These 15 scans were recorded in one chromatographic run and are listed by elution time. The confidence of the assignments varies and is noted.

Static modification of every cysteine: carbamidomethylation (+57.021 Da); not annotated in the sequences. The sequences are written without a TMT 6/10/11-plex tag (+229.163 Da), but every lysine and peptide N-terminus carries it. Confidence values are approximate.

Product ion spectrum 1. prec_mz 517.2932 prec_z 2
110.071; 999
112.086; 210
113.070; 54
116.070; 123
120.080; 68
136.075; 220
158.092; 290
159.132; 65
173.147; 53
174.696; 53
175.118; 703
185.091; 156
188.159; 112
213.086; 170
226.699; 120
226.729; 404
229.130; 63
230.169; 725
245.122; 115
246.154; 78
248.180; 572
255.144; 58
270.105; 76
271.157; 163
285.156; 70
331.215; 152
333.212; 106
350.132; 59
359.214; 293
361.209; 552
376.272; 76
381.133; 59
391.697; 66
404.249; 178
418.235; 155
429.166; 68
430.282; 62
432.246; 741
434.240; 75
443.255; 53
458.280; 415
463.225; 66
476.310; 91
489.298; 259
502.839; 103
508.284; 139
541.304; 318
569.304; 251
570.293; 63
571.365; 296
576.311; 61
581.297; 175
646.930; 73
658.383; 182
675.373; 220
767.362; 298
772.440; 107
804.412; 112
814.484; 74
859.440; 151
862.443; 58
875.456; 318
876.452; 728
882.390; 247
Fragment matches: -
Best match: unidentified

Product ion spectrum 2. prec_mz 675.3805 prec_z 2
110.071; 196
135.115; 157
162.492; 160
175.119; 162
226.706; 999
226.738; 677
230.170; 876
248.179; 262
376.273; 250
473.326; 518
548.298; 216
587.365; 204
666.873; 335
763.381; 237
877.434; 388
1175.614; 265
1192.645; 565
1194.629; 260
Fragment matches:
376.273  y_1
473.326  y_2
587.365  y_3
548.298  b_3
763.381  b_5
877.434  b_6
666.873  parent-NH3++
230.170  cleaved tag
Best match: GNFQSNPK (probable, 90%)
Intensity explained: 45%
Order taken from the database: G1-F3, Q4-S5

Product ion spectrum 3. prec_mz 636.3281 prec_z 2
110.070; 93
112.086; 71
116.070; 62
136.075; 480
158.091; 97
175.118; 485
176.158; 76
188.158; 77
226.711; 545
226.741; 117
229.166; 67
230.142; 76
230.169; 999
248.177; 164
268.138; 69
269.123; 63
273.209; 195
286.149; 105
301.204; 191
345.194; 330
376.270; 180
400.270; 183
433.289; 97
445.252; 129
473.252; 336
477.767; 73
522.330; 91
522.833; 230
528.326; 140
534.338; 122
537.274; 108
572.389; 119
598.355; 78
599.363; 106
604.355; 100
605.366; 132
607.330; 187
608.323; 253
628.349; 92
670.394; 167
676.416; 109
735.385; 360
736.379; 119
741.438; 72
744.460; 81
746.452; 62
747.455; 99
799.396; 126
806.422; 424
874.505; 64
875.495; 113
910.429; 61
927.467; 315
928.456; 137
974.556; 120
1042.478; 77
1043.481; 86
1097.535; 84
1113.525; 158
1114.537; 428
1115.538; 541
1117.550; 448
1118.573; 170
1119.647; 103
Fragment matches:
175.118  y_1
537.274  y_4
799.396  y_6
927.467  y_7
345.194  b_1
473.252  b_2
735.385  b_4
806.422  b_5
1097.535  b_7
158.091  y_1-NH3
286.149  y_2-NH3
910.429  y_7-NH3
445.252  a_2
608.323  a_3
112.086  imm(R-NH3)
136.075  imm(Y)
230.169  cleaved tag
736.379  b_4 iso1
928.456  y_7 iso1
Best match: DQYVAYQR (probable, 85%)
Intensity explained: 43%
Order taken from the database: Y3-V4, Y6-Q7

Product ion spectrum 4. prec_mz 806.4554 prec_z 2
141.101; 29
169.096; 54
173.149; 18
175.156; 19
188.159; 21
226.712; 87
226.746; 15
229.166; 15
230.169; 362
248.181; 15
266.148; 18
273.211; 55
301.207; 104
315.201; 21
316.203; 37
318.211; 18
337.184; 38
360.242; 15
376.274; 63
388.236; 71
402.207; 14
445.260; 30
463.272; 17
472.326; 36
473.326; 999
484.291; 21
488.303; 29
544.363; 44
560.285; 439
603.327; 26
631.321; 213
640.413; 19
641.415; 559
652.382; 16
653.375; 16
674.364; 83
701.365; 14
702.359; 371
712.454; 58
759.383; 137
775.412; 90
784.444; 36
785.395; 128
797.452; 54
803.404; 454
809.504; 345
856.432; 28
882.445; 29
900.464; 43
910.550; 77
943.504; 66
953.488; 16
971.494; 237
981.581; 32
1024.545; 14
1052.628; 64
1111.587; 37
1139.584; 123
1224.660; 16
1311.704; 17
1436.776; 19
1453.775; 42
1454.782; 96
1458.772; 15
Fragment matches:
376.274  y_1
981.581  y_6
1052.628  y_7
1224.660  y_9
1311.704  y_10
301.207  b_1
388.236  b_2
560.285  b_4
631.321  b_5
472.326  y_2-NH3
273.211  a_1
360.242  a_2
603.327  a_5
797.452  parent-H2O++
230.169  cleaved tag
Best match: ASDGASYLELK (unlikely, 35%)

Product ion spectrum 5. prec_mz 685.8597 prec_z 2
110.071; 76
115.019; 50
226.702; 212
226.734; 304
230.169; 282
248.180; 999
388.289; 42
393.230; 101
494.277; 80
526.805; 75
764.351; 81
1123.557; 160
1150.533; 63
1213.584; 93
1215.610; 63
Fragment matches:
764.351  y_8
393.230  b_1
494.277  b_2
230.169  cleaved tag
Best match: YTLAMASAVTN (probable, 90%)
Intensity explained: 20%
Order taken from the database: A4-N11

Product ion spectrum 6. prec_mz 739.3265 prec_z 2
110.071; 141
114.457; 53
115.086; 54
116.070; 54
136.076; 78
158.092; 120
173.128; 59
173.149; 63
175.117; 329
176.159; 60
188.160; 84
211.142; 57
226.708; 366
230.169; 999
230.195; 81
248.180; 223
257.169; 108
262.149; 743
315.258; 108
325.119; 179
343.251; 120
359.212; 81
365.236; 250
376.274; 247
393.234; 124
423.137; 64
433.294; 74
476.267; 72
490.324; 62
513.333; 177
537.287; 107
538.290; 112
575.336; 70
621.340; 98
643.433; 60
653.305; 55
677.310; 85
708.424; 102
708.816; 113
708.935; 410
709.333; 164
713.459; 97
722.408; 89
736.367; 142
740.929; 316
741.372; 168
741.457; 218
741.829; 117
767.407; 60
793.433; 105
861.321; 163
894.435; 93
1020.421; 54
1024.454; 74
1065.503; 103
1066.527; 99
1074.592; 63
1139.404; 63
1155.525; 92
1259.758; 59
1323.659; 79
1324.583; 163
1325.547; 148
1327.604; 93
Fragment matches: -
Best match: unidentified

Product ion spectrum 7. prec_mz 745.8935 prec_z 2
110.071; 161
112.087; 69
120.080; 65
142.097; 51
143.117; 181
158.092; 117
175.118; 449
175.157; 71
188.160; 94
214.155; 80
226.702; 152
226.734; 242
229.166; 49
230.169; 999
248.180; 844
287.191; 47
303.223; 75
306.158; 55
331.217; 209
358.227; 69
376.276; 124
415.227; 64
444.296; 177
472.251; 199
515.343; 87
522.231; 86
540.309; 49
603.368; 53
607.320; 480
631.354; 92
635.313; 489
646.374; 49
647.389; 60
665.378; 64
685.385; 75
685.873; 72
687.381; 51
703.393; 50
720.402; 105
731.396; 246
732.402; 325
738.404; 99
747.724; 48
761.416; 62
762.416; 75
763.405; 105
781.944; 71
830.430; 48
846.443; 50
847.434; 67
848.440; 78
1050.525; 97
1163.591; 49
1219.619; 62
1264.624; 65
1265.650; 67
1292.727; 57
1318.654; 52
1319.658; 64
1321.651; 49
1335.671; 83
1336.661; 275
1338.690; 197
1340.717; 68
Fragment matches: -
Best match: unassigned

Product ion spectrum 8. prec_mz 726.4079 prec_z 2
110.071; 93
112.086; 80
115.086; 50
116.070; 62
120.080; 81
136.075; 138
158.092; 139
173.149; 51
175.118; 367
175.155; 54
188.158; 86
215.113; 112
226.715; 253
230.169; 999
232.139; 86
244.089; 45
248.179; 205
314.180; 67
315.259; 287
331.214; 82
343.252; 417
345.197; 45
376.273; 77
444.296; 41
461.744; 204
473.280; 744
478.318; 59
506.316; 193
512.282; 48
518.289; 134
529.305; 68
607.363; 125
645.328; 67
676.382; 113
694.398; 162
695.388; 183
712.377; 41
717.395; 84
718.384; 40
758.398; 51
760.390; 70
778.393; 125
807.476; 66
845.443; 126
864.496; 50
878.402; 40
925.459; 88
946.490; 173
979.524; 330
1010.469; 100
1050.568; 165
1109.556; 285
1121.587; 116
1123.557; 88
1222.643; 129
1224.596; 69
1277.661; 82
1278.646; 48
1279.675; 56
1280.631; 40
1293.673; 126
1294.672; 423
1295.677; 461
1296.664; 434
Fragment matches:
175.118  y_1
473.280  y_4
1010.469  y_8
1109.556  y_9
343.252  b_1
864.496  b_5
979.524  b_6
1277.661  b_9
158.092  y_1-NH3
845.443  y_7-H2O
315.259  a_1
717.395  parent-H2O++
112.086  imm(R-NH3)
120.080  imm(F)
230.169  cleaved tag
1278.646  b_9 iso1
Best match: LVFFQDQVAR (likely, 65%)

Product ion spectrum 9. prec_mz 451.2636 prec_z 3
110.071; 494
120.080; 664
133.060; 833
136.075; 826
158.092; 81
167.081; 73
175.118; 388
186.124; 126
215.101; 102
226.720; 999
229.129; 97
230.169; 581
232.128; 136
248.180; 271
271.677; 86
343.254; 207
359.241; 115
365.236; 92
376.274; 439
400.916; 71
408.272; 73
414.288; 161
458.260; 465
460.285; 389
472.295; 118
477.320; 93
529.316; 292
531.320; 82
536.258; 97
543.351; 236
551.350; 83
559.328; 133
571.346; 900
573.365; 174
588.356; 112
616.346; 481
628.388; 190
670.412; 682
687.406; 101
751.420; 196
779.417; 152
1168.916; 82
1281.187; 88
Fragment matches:
175.118  y_1
359.241  y_3
460.285  y_4
573.365  y_5
343.254  b_1
559.328  b_3
616.346  b_4
779.417  b_5
158.092  y_1-NH3
229.129  y_2-NH3
588.356  a_4
751.420  a_5
136.075  imm(Y)
230.169  cleaved tag
Best match: LSEGYLTLAR (probable, 95%)
Intensity explained: 33%
Order taken from the database: S2-E3, L8-A9

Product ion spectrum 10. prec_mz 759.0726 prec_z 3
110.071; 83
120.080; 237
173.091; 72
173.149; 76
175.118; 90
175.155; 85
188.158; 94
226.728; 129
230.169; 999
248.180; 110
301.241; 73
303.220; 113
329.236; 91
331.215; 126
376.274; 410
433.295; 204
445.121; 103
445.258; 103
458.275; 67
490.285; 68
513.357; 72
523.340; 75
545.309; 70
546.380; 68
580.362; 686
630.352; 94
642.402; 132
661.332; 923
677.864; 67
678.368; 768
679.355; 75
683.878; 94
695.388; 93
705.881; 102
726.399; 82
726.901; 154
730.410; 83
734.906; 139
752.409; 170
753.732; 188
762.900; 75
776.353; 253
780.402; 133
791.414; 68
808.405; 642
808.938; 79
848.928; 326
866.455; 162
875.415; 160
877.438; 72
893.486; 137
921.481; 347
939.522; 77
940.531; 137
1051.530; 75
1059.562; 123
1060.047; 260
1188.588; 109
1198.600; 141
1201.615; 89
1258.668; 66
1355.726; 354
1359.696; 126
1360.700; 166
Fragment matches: -
Best match: no reliable match

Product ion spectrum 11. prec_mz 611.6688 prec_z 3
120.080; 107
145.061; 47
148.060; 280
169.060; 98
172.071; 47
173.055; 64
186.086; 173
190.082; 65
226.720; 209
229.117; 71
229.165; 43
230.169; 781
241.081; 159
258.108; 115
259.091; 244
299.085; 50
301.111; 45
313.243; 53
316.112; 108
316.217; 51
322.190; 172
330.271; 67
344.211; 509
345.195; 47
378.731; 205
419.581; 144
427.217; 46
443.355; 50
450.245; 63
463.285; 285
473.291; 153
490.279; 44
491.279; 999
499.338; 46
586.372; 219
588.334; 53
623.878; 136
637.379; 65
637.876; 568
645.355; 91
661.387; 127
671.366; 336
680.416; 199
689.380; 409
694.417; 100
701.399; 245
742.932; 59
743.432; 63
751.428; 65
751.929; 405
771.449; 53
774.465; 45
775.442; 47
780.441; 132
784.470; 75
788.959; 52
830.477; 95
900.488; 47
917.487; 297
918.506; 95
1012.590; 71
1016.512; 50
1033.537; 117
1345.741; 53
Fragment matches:
345.195  b_1
689.380  b_4
780.441  b_12++
671.366  b_4-H2O
473.291  a_2
661.387  a_4
230.169  cleaved tag
Best match: DRTSGRIEIAACVR (possible, 55%)

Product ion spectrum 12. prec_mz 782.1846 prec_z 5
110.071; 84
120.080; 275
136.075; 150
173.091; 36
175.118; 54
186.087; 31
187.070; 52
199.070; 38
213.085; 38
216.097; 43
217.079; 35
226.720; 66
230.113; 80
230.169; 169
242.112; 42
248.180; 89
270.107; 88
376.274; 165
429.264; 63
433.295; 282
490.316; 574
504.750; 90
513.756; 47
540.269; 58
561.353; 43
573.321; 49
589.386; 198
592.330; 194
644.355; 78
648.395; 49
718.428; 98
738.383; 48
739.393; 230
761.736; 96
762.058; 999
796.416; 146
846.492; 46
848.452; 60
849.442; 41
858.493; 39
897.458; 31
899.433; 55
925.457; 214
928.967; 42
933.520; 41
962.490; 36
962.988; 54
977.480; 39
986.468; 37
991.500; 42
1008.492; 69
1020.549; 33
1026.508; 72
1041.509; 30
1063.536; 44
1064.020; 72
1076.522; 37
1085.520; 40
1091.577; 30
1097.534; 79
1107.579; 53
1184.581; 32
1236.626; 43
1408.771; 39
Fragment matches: -
Best match: not identified

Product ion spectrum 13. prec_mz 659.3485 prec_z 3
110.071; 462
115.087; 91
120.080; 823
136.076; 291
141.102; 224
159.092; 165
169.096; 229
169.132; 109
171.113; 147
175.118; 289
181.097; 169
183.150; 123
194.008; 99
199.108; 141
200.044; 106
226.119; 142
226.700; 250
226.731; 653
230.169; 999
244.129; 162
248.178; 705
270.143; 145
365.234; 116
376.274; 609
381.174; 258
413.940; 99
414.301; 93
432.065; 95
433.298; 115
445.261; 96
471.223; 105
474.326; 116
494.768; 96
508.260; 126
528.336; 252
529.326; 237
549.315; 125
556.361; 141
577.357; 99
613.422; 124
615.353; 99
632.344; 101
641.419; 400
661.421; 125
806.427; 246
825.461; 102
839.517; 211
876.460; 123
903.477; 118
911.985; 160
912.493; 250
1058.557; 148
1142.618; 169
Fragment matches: -
Best match: no confident match

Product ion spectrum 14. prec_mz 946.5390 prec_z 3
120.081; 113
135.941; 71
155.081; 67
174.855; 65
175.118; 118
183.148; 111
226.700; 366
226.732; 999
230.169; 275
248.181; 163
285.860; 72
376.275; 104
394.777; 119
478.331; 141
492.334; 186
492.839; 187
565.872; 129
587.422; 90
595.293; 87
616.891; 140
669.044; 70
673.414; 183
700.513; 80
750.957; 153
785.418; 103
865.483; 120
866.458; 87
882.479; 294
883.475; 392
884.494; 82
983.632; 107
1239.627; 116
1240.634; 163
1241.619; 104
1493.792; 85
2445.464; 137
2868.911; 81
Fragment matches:
175.118  y_1
785.418  y_6
882.479  y_7
1239.627  y_10
587.422  b_1
700.513  b_2
492.334  b_5++
565.872  b_6++
673.414  b_9++
120.081  imm(F)
230.169  cleaved tag
492.839  b_5++ iso1
1240.634  y_10 iso1
1241.619  y_10 iso2
Best match: KLSPVFTGGPGVEEVPPIWVDR (probable, 90%)
Intensity explained: 36%
Order taken from the database: S3-V5, T7-G9, P10-V12, E13-V15, P17-D21

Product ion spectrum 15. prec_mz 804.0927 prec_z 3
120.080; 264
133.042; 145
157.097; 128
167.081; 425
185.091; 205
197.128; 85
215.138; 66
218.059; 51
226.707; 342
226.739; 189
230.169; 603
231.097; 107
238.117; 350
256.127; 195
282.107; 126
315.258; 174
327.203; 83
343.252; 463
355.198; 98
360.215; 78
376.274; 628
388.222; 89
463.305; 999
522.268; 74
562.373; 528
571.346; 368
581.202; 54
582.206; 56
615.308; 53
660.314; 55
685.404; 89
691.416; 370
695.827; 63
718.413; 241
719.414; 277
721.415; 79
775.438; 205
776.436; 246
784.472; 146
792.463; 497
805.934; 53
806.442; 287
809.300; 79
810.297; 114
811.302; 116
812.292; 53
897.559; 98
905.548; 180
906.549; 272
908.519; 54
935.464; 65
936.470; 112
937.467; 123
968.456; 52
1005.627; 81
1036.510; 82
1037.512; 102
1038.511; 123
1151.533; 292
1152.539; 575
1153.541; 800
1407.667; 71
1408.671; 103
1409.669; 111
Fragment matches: -
Best match: no reliable match

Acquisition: organism=Arabidopsis thaliana. The sample: material: whole seedlings. Proteolysis: trypsin. Spectra were recorded on Q Exactive using HCD fragmentation.